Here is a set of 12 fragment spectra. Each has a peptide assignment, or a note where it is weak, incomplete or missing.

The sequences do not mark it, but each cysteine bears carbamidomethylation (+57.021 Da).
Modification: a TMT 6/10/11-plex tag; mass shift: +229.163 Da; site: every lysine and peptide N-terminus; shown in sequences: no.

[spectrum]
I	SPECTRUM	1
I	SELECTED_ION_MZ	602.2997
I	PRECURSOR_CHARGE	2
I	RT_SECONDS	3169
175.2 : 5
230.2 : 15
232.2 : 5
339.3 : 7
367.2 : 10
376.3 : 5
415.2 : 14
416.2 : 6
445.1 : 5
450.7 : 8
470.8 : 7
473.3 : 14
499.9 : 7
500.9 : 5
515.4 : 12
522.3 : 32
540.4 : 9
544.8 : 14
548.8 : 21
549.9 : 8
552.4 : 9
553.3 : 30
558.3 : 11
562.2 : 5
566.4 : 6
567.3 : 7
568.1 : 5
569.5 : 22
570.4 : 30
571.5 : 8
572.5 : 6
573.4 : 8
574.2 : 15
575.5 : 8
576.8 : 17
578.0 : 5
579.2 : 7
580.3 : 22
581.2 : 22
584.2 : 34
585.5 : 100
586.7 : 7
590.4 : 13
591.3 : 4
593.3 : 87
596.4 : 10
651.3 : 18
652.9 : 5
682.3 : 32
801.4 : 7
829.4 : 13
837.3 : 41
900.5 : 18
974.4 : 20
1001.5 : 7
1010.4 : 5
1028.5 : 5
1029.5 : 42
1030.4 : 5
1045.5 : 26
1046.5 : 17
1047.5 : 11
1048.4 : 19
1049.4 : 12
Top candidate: HGEEFAER - 98%
Backbone bonds with an ion: 6 of 7
Measured neutral mass: 1202.585 Da
Assignments: 593.3 parent-18^2+; 1029.5 b7; 837.3 y7; 682.3 b4; 522.3 y4; 553.3 b3; 900.5 b6; 651.3 y5; 415.2 b5^2+; 829.4 b5; 515.4 b7^2+; 367.2 b1; 450.7 b6^2+; 801.4 a5; 339.3 a1; 1001.5 a7; 175.2 y1; 1030.4 b7 isotope

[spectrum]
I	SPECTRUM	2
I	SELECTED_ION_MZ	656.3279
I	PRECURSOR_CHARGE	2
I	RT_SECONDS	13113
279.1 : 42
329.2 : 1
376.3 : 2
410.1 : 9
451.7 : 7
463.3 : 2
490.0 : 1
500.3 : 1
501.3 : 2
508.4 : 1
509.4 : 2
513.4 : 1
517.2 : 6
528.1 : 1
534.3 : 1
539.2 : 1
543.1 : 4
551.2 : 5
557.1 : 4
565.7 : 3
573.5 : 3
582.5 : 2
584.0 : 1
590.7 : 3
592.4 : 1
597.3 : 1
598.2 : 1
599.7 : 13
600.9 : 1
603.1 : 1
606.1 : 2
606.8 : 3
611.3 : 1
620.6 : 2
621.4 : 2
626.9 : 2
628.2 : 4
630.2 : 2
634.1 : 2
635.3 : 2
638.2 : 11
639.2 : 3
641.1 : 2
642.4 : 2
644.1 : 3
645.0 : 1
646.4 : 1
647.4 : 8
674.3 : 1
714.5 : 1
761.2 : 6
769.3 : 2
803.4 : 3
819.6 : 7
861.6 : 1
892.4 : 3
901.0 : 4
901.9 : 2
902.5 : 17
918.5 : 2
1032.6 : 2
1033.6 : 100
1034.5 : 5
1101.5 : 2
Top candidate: EALMEVMPY - 99%
Backbone bonds with an ion: 4 of 8
Measured neutral mass: 1310.641 Da
Assignments: 1033.6 b7; 279.1 y2; 902.5 b6; 638.2 y5; 410.1 y3; 647.4 parent-18^2+; 1034.5 b7 isotope; 803.4 b5; 639.2 y5 isotope

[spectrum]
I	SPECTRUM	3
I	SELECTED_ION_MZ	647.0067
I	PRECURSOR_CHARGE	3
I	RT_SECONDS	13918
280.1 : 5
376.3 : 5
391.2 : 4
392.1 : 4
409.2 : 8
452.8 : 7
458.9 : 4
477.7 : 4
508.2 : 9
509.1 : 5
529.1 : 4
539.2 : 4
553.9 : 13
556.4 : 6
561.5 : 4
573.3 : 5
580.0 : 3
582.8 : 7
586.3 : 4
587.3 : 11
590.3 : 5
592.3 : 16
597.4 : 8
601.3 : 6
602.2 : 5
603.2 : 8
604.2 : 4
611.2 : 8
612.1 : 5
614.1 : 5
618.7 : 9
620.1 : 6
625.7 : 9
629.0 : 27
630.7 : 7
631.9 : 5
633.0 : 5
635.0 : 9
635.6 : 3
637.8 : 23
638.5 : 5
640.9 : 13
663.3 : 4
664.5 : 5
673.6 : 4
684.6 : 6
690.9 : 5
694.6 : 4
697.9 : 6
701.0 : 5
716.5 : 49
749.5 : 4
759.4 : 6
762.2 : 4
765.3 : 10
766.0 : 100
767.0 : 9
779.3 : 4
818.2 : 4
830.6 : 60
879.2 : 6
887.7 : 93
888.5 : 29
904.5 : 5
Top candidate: FQSAVAALREEVENF - 99%
Backbone bonds with an ion: 9 of 14
Measured neutral mass: 1937.998 Da
Assignments: 766.0 b12^2+; 887.7 b14^2+; 830.6 b13^2+; 716.5 b11^2+; 592.3 b3; 640.9 parent-18^3+; 553.9 y9^2+; 587.3 b9^2+; 508.2 y4; 409.2 y3; 280.1 y2; 904.5 b7; 663.3 b4

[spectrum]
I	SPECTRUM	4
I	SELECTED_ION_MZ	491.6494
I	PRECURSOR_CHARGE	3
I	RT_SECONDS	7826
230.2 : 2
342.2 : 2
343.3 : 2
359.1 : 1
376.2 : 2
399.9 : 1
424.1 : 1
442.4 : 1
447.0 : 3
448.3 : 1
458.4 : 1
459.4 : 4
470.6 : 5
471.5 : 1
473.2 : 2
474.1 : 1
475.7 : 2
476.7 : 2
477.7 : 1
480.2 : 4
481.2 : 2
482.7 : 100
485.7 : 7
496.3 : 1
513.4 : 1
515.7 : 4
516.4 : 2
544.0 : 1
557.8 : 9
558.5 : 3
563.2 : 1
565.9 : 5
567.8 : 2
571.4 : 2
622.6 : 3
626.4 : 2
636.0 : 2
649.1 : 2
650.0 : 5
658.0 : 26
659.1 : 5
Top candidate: IVALMKPSR - 85%
Backbone bonds with an ion: 3 of 8
Measured neutral mass: 1471.926 Da
Assignments: 557.8 b6^2+; 650.0 b8^2+; 565.9 y8^2+

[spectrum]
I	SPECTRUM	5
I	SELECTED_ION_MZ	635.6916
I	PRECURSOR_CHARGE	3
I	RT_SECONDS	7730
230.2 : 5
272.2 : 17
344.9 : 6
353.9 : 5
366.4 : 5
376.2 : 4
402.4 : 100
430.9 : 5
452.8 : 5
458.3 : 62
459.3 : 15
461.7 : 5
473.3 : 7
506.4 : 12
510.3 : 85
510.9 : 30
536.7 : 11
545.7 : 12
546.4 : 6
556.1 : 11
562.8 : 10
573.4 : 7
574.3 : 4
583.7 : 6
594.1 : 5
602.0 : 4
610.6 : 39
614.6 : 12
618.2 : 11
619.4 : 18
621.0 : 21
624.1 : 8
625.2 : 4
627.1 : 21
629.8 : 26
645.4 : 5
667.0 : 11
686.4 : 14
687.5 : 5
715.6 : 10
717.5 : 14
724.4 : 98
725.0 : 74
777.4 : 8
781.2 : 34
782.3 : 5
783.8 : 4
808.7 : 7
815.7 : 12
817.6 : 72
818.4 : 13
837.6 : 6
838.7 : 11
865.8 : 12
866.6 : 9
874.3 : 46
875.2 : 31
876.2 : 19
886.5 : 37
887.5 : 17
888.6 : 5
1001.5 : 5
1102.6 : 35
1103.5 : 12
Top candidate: KTDTDAELDLIGR - 99%
Backbone bonds with an ion: 10 of 12
Measured neutral mass: 1904.053 Da
Assignments: 402.4 b3^2+; 724.4 b9^2+; 510.3 b5^2+; 458.3 y4; 610.6 b7^2+; 886.5 y8; 1102.6 y10; 781.2 b10^2+; 629.8 parent-18^3+; 887.5 y8 isotope; 459.3 y4 isotope; 686.4 y6; 865.8 b12^2+; 545.7 b6^2+; 1103.5 y10 isotope; 667.0 b8^2+; 715.6 b9-18^2+; 573.4 y5; 837.6 b11^2+; 452.8 b4^2+; 687.5 y6 isotope

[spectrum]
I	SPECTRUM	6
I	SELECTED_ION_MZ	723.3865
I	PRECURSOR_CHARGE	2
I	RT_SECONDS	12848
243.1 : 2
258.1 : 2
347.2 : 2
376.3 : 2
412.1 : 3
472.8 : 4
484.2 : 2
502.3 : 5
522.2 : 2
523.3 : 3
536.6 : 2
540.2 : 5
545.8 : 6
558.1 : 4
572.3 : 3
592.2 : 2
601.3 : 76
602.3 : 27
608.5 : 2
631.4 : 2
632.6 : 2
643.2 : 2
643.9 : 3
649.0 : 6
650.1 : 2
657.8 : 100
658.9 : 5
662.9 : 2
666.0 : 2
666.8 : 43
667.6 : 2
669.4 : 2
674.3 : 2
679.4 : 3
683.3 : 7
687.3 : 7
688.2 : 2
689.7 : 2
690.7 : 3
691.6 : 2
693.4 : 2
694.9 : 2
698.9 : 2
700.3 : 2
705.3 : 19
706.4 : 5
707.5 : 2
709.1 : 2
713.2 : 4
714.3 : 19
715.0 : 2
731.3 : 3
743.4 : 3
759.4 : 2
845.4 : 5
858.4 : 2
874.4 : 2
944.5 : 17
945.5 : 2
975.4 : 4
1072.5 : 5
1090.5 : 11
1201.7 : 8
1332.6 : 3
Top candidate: DQVDSAVQELL - 99%
Backbone bonds with an ion: 6 of 10
Measured neutral mass: 1444.758 Da
Assignments: 601.3 y5; 602.3 y5 isotope; 714.3 parent-18^2+; 944.5 b7; 1201.7 b9; 687.3 b4; 845.4 b6; 502.3 y4; 1072.5 b8; 572.3 b3; 688.2 b4 isotope; 945.5 b7 isotope

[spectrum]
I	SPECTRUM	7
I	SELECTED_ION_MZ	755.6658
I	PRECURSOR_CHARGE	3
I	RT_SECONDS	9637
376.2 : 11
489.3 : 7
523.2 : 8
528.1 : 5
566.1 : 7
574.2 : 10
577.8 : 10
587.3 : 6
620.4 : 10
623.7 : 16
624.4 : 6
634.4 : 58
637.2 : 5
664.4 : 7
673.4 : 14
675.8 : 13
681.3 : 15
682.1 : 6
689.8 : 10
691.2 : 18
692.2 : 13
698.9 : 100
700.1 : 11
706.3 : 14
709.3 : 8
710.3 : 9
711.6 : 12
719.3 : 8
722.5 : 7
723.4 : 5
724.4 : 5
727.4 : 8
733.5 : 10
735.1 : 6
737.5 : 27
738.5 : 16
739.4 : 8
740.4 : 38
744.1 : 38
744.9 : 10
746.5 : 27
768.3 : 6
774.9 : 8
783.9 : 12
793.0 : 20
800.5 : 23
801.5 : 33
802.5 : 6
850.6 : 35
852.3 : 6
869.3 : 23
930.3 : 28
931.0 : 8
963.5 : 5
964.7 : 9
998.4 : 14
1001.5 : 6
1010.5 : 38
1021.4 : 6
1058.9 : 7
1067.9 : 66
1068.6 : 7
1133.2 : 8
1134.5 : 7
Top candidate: ELDLSHDDIETSDCCNL - 99%
Backbone bonds with an ion: 10 of 16
Measured neutral mass: 2263.976 Da
Assignments: 698.9 b10^2+; 1067.9 b16^2+; 634.4 b9^2+; 1010.5 b15^2+; 850.6 b13^2+; 930.3 b14^2+; 869.3 y7; 793.0 b12^2+; 681.3 y5; 998.4 y8; 577.8 b8^2+; 689.8 b10-18^2+; 566.1 y4; 587.3 b3; 852.3 y7-17; 768.3 y6

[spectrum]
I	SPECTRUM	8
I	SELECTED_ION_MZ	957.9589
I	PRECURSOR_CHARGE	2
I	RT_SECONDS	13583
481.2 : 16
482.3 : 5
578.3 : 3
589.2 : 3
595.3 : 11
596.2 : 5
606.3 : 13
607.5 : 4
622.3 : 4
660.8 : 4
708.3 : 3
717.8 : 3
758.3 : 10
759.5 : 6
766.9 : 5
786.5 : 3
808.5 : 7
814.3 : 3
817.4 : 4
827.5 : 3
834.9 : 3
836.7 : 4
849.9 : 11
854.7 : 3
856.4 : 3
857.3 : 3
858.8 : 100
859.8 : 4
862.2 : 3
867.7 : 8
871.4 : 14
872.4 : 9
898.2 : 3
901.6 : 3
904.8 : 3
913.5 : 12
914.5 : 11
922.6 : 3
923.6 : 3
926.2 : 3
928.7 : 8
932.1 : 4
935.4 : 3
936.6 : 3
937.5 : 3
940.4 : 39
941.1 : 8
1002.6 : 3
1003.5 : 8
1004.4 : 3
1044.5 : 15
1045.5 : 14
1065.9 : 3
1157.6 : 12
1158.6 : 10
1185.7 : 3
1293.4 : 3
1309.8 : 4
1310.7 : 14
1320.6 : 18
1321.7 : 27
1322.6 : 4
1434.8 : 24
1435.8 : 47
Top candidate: DTCPPLMLYNPTTY - 90%
Backbone bonds with an ion: 6 of 13
Measured neutral mass: 1913.903 Da
Assignments: 1434.8 b10; 1320.6 b9; 481.2 y4; 1044.5 b7; 871.4 y7; 606.3 b3; 1157.6 b8; 913.5 b6; 595.3 y5; 758.3 y6; 1158.6 b8 isotope; 872.4 y7 isotope; 596.2 y5 isotope; 482.3 y4 isotope; 1002.6 y8

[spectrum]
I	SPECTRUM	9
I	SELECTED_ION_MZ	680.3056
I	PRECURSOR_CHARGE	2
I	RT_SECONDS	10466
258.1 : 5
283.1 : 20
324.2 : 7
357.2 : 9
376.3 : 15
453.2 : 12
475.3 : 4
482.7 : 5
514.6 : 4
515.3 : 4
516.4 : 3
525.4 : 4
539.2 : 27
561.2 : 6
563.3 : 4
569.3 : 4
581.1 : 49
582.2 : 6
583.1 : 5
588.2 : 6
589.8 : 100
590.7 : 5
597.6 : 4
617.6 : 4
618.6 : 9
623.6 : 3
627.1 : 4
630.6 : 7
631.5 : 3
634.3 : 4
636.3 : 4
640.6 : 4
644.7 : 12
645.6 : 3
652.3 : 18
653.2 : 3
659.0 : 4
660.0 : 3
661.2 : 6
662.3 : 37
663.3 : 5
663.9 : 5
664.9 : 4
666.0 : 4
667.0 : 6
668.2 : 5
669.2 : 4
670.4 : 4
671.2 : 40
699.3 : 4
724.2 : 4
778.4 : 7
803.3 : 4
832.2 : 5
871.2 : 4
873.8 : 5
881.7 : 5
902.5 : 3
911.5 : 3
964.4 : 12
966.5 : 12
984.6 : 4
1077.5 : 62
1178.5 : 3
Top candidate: DSEGCWITY - 99%
Backbone bonds with an ion: 5 of 8
Measured neutral mass: 1358.597 Da
Assignments: 1077.5 b7; 671.2 parent-18^2+; 283.1 y2; 964.4 b6; 778.4 b5; 561.2 b3; 724.2 y5-18; 1178.5 b8

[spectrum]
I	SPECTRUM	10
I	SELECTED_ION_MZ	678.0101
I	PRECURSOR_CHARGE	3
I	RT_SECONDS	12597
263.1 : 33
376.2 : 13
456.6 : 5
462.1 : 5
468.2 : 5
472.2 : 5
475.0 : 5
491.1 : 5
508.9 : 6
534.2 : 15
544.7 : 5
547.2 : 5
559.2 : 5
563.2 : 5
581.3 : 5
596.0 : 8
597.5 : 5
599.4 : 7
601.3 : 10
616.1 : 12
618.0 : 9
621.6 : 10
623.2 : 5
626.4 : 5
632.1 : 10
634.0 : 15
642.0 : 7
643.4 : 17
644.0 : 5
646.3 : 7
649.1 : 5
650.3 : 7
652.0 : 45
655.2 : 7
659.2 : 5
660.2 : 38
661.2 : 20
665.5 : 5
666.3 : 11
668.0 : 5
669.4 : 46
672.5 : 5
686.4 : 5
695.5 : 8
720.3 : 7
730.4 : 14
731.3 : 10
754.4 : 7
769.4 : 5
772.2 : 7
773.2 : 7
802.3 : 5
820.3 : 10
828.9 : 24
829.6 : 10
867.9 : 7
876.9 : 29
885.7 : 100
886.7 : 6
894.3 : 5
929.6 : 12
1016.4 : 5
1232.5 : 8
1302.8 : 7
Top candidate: AGDQPGSSSSQASPGLLPF - 90%
Backbone bonds with an ion: 7 of 18
Measured neutral mass: 2031.008 Da
Assignments: 885.7 b17^2+; 652.0 b12^2+; 263.1 y2; 876.9 b17-18^2+ or b17-17^2+; 828.9 b16^2+; 643.4 y6; 730.4 y7; 376.2 y3; 616.1 b11^2+; 929.6 y9 or b8; 601.3 b4; 695.5 b13^2+; 1016.4 b9; 686.4 b13-18^2+

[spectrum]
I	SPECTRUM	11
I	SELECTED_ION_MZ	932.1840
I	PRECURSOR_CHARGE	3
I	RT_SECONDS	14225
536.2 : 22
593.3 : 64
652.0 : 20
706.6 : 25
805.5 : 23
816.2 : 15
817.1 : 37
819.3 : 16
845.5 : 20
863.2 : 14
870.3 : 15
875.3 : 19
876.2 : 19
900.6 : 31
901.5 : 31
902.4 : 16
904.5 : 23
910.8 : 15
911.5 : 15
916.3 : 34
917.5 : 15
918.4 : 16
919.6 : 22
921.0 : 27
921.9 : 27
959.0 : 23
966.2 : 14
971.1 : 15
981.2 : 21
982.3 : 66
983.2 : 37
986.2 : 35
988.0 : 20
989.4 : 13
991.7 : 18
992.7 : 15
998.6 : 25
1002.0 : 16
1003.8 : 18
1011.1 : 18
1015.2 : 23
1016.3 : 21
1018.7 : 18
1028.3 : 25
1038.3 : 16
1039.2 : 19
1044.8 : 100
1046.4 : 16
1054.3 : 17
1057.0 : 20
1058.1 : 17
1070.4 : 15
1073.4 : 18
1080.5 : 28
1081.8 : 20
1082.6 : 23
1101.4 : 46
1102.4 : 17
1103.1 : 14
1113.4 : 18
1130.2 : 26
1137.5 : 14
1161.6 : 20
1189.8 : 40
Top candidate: VTPGSTCAVFGLGGVGLSVVIGCK via the M+1 peak - 90%
Backbone bonds with an ion: 8 of 23
Measured neutral mass: 2793.530 Da (M+1 peak)
Assignments: 1044.8 b20^2+; 593.3 y3; 1101.4 b21^2+; 817.1 b15^2+; 986.2 b19-18^2+; 805.5 y5; 904.5 y6; 536.2 y2; 845.5 b16^2+; 1161.6 y9; 991.7 y7; 992.7 y7 isotope

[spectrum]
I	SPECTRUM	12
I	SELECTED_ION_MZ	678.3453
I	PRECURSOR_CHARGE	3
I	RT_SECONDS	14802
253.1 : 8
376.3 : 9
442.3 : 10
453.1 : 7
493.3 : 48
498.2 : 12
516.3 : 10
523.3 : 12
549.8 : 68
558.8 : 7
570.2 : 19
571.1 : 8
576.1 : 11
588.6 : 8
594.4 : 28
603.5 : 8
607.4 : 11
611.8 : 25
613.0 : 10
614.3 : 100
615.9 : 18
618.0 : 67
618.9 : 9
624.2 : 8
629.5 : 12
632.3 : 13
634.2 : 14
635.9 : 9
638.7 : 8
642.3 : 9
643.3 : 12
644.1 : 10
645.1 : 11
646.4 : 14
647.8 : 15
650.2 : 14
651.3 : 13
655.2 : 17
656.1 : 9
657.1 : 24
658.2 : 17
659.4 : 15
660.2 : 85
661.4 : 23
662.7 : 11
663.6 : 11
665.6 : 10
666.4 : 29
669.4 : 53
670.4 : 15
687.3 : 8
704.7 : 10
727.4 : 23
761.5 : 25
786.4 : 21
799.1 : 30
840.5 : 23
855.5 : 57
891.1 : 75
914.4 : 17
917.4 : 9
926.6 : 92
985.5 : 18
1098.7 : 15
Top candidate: LAACFLDSM[Oxidation]ATLGLAAY - 50%
Measured neutral mass: 2032.014 Da
Assignments: 926.6 y9 or b16^2+; 891.1 b15^2+; 855.5 b14^2+; 799.1 b13^2+; 607.4 y6; 253.1 y2

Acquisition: Taxon: Rattus norvegicus. Conditions of this sample: strain: Han Wistar (RjHan:WI); time: 12 weeks on diet; diet: CDAA and CSAA animals mixed in one TMT plex. Peptides were produced with trypsin as the protease. MS2 spectra: CID, acquired on Orbitrap Fusion Lumos. Fragments were measured at unit resolution, so match them within 0.5 m/z.